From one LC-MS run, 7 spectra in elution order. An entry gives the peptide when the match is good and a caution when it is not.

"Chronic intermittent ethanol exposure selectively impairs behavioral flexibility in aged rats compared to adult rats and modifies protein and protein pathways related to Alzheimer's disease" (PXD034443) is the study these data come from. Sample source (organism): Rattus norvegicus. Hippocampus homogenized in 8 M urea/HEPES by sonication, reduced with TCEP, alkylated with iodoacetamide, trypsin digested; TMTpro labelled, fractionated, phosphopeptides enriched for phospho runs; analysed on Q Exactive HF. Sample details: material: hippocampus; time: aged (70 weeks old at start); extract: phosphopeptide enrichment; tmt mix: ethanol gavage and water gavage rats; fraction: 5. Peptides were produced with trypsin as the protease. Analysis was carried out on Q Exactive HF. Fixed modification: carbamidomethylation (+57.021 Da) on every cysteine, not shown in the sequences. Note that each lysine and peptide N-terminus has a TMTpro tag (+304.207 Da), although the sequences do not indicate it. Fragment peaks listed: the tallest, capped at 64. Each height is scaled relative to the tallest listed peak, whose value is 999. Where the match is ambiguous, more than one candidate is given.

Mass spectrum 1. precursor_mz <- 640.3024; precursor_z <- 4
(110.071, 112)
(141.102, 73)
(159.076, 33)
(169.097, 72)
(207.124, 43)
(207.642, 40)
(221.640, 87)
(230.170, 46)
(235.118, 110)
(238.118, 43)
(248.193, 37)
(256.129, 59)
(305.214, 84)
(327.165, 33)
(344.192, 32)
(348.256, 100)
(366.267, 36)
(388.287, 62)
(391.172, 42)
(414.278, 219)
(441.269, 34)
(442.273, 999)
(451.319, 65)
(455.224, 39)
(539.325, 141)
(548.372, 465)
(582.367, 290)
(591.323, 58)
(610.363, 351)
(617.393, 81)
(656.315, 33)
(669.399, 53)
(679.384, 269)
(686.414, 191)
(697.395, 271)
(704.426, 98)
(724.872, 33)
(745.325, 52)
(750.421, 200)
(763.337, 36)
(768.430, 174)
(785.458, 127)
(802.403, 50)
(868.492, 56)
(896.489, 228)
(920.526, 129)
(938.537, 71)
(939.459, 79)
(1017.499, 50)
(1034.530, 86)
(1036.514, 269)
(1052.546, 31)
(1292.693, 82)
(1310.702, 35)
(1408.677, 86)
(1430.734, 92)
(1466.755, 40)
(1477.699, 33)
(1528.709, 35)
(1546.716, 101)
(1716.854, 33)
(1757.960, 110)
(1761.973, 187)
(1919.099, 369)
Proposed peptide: HPASAQSS[+79.9663]PSSTPHSS[+79.9663]PK
ID confidence: leaning
Close rivals: HPASAQS[+79.9663]SPSSTPHSS[+79.9663]PK [doubtful]
Matched peaks, taking the likeliest candidate:
m/z 451.319: y1
m/z 548.372: y2
m/z 802.403: y4
m/z 939.459: y5
m/z 1036.514: y6
m/z 656.315: y9++
m/z 1408.677: y10
m/z 442.273: b1
m/z 221.640: b1++
m/z 539.325: b2
m/z 610.363: b3
m/z 697.395: b4
m/z 768.430: b5
m/z 896.489: b6
m/z 617.393: y3-H3PO4
m/z 704.426: y4-H3PO4
m/z 938.537: y6-H3PO4
m/z 1310.702: y10-H3PO4
m/z 1477.699: y11-H3PO4
m/z 679.384: b4-H2O
m/z 750.421: b5-H2O
m/z 1052.546: b8-H3PO4
m/z 414.278: a1
m/z 582.367: a3
m/z 669.399: a4
m/z 868.492: a6
m/z 141.102: internal-PA-CO
m/z 159.076: internal-AS
m/z 169.097: internal-PA
m/z 207.124: internal-PH-CO
m/z 235.118: internal-PH
m/z 238.118: internal-PAS-H2O
m/z 256.129: internal-PAS
m/z 327.165: internal-PASA
m/z 455.224: internal-PASAQ
m/z 110.071: imm H
m/z 305.214: whole tag

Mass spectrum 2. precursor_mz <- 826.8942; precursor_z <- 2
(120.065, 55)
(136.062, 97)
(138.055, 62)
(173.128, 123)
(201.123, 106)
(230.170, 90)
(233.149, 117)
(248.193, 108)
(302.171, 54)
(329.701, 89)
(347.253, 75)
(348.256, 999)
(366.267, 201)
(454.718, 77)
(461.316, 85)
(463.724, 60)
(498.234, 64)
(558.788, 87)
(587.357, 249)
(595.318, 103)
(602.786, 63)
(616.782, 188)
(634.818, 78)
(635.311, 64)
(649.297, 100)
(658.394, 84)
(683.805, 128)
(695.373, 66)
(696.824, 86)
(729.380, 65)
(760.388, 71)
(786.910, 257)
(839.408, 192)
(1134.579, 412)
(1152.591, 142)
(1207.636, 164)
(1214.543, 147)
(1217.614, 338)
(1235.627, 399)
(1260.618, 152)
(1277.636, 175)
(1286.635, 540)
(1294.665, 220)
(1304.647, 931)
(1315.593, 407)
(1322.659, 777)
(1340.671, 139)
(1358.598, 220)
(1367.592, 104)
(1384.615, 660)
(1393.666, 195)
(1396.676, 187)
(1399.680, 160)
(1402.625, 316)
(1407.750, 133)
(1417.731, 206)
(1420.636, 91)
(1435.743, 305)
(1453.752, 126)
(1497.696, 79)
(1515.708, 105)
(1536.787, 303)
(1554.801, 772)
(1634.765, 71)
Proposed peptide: RGS[+79.9663]ATSSSNTSLT
ID confidence: fairly confident
Mass error: -0.0 ppm
Bond coverage: 4 of 12
Protein: Fibronectin type III and SPRY domain-containing protein 1 (Fsd1, A0A9K3Y875)
Matched peaks:
m/z 120.065: y1
m/z 233.149: y2
m/z 461.316: b1
m/z 616.782: b9++
m/z 1420.636: b11
m/z 302.171: y3-H2O
m/z 587.357: b3-H3PO4
m/z 658.394: b4-H3PO4
m/z 839.408: b5-H2O
m/z 463.724: b6-H2O++
m/z 1134.579: b9-H3PO4
m/z 1214.543: b9-H2O
m/z 1235.627: b10-H3PO4
m/z 1315.593: b10-H2O
m/z 1322.659: b11-H3PO4
m/z 1402.625: b11-H2O
m/z 1435.743: b12-H3PO4
m/z 1515.708: b12-H2O

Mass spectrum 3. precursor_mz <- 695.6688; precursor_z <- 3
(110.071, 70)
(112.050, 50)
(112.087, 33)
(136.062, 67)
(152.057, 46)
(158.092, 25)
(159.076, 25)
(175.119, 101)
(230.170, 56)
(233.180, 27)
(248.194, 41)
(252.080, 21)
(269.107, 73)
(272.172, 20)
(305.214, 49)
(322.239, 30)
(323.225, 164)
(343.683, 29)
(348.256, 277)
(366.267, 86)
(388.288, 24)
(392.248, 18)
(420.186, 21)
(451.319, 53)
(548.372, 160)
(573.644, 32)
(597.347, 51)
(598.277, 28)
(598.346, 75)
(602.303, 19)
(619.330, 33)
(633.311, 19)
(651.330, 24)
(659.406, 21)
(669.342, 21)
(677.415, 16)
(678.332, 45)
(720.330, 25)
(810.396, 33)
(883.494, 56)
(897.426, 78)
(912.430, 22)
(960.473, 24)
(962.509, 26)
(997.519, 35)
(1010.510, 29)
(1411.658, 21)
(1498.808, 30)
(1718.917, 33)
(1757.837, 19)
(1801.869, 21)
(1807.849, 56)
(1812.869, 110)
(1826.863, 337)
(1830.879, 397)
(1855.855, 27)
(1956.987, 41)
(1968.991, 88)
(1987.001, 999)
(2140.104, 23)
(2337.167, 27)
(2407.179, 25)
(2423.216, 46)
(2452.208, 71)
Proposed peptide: MHDSHLSS[+79.9663]EEPK
ID confidence: tentative
Close rivals: MHDSHLS[+79.9663]SEEPK [tentative]
Matched peaks, taking the likeliest candidate:
m/z 451.319: y1
m/z 548.372: y2
m/z 677.415: y3
m/z 912.430: b5
m/z 659.406: y3-H2O
m/z 962.509: y6-H3PO4
m/z 720.330: b10-H3PO4++
m/z 110.071: imm H
m/z 305.214: whole tag

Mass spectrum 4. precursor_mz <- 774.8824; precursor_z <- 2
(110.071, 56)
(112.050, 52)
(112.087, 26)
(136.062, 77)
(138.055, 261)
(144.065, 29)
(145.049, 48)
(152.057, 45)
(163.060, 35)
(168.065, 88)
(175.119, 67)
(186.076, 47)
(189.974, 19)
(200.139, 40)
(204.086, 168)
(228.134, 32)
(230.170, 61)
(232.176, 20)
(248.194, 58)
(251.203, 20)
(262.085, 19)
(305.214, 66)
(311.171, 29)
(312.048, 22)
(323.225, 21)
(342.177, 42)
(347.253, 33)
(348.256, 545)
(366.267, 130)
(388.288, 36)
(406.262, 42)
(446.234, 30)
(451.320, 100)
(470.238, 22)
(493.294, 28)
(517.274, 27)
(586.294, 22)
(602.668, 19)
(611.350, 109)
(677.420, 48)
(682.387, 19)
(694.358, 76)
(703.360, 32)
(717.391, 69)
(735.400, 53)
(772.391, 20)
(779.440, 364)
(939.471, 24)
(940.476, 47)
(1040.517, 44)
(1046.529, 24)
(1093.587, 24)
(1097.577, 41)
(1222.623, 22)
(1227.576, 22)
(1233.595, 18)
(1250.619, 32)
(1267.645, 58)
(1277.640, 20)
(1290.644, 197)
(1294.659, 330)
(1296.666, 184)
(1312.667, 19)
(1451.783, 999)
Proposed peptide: TSVSS[+79.9663]VSASPSR
ID confidence: tentative
Close rivals: TSVSSVS[+79.9663]ASPSR [doubtful]; TSVS[+79.9663]SVSASPSR [doubtful]
Protein: Neurofilament heavy polypeptide (Nefh, P16884)
Matched peaks, taking the likeliest candidate:
m/z 175.119: y1
m/z 446.234: y4
m/z 517.274: y5
m/z 406.262: b1
m/z 493.294: b2
m/z 342.177: y3-NH3
m/z 586.294: y6-H2O
m/z 772.391: y8-H3PO4
m/z 112.087: imm R-NH3
m/z 305.214: whole tag

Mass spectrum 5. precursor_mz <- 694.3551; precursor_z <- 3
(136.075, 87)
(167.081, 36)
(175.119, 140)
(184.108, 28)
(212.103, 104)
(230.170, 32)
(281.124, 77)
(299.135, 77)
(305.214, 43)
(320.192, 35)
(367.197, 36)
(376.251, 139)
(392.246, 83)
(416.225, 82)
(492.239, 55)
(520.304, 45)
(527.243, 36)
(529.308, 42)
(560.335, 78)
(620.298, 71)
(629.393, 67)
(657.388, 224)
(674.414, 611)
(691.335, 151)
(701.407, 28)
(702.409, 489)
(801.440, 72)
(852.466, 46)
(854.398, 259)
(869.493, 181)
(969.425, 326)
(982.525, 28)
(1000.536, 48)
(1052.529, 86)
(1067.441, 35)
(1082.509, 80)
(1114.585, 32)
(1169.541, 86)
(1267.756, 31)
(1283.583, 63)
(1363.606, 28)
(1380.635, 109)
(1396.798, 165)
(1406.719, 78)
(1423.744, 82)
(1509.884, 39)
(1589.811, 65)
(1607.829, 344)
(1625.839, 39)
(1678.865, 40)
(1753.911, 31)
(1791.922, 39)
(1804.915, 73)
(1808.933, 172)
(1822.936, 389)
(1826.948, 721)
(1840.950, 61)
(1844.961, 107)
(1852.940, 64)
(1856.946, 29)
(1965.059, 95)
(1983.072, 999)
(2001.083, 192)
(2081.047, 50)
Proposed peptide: APSPSGLMS[+79.9663]PSRLPGSR
ID confidence: confident
Mass error: -1.3 ppm
Bond coverage: 8 of 16
Protein: Calmodulin regulated spectrin-associated protein family, member 3 (Camsap3, A0A8I6AHT4)
Matched peaks:
m/z 175.119: y1
m/z 416.225: y4
m/z 529.308: y5
m/z 869.493: y8
m/z 376.251: b1
m/z 560.335: b3
m/z 657.388: b4
m/z 801.440: b6
m/z 852.466: y8-NH3
m/z 1423.744: y14-H3PO4
m/z 1607.829: y16-H3PO4
m/z 1114.585: b9-H3PO4
m/z 629.393: a4
m/z 2081.047: precursor
m/z 305.214: whole tag

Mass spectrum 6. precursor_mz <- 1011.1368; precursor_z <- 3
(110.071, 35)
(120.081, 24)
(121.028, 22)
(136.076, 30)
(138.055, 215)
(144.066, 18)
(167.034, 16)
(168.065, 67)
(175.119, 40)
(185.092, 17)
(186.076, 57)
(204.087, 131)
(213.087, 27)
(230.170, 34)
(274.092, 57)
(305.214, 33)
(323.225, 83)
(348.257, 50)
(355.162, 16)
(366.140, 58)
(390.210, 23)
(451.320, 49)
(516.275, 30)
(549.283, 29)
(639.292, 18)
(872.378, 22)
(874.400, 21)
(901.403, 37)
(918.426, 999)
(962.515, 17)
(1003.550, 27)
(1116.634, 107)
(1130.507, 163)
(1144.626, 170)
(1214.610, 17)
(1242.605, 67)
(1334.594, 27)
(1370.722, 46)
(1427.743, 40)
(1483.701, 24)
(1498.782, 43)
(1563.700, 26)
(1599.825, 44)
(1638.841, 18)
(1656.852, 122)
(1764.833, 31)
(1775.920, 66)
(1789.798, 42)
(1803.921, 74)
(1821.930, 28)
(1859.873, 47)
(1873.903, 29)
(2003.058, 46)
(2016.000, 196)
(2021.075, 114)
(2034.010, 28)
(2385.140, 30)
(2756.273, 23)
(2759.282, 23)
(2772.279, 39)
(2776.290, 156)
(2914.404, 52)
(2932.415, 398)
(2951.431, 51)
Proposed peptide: EDS[+79.9663]RGSLIPEGATGFPDPGSTGENTR
ID confidence: tentative
Close rivals: EDSRGS[+79.9663]LIPEGATGFPDPGSTGENTR [tentative]
Protein: Dedicator of cytokinesis 11 (Dock11, A0A0G2JV16)
Matched peaks, taking the likeliest candidate:
m/z 175.119: y1
m/z 390.210: y3
m/z 918.426: y9
m/z 1130.507: y11
m/z 639.292: y12++
m/z 1334.594: y13
m/z 1563.700: y16
m/z 1789.798: y18
m/z 549.283: b2
m/z 872.378: b4
m/z 1242.605: b8
m/z 901.403: y9-NH3
m/z 2385.140: y24-H3PO4
m/z 516.275: b7-H3PO4++
m/z 1144.626: b8-H3PO4
m/z 1370.722: b10-H3PO4
m/z 1427.743: b11-H3PO4
m/z 1498.782: b12-H3PO4
m/z 1599.825: b13-H3PO4
m/z 1656.852: b14-H3PO4
m/z 1803.921: b15-H3PO4
m/z 1214.610: a8
m/z 185.092: internal-PD-CO
m/z 213.087: internal-PD
m/z 355.162: internal-PEGA
m/z 120.081: imm F
m/z 305.214: whole tag

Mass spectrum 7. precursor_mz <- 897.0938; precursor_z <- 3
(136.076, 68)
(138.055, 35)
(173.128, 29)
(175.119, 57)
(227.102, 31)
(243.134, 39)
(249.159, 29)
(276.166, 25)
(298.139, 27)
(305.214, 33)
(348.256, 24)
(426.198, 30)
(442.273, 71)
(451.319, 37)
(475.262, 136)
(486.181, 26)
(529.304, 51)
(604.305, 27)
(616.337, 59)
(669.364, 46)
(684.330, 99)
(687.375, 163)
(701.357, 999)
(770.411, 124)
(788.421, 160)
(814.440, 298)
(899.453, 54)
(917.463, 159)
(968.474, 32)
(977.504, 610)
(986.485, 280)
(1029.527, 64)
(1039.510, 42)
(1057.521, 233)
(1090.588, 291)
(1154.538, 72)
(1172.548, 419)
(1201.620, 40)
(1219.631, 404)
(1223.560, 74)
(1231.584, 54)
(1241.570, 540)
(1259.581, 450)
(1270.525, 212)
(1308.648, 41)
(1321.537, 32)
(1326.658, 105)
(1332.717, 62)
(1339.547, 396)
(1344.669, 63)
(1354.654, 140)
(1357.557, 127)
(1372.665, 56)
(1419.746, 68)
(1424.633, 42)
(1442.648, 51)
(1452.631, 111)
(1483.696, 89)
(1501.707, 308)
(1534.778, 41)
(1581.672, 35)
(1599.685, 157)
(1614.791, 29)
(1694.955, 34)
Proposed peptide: HSSATES[+79.9663]ADSIEIYIPEAQTR
ID confidence: confident
Mass error: -0.3 ppm
Bond coverage: 18 of 20
Protein: Disks large-associated protein 3 (Dlgap3, P97838)
Matched peaks:
m/z 175.119: y1
m/z 276.166: y2
m/z 475.262: y4
m/z 604.305: y5
m/z 701.357: y6
m/z 814.440: y7
m/z 977.504: y8
m/z 1090.588: y9
m/z 1219.631: y10
m/z 1332.717: y11
m/z 1419.746: y12
m/z 1534.778: y13
m/z 442.273: b1
m/z 529.304: b2
m/z 616.337: b3
m/z 687.375: b4
m/z 788.421: b5
m/z 917.463: b6
m/z 1270.525: b9
m/z 1357.557: b10
m/z 1599.685: b12
m/z 684.330: y6-NH3
m/z 1201.620: y10-H2O
m/z 669.364: b4-H2O
m/z 770.411: b5-H2O
m/z 899.453: b6-H2O
m/z 986.485: b7-H3PO4
m/z 1057.521: b8-H3PO4
m/z 1172.548: b9-H3PO4
m/z 1259.581: b10-H3PO4
m/z 1339.547: b10-H2O
m/z 1372.665: b11-H3PO4
m/z 1452.631: b11-H2O
m/z 1501.707: b12-H3PO4
m/z 1581.672: b12-H2O
m/z 1614.791: b13-H3PO4
m/z 227.102: internal-PE
m/z 243.134: internal-IE
m/z 298.139: internal-PEA
m/z 426.198: internal-PEAQ
m/z 136.076: imm Y
m/z 305.214: whole tag